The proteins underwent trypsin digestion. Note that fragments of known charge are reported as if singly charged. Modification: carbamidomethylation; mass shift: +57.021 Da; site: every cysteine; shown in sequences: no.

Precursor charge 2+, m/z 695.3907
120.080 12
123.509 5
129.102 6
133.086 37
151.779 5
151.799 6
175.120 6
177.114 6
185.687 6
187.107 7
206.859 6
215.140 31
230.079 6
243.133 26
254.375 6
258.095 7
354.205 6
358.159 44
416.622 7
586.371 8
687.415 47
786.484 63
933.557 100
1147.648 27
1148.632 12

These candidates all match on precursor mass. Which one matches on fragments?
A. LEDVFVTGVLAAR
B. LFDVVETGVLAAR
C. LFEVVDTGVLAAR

A, i.e. LEDVFVTGVLAAR. Matching the b and y ions to the spectrum gives 8 for A, 3 for B and 3 for C.

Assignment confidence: confident, 99%
Peak identities: y1+ at 175.120, y6+ at 586.371, y7+ at 687.415, y8+ at 786.484, y9+ at 933.557, y11+ at 1147.648, b2+ at 243.133, b3+ at 358.159, a2+ at 215.140, imm(F) at 120.080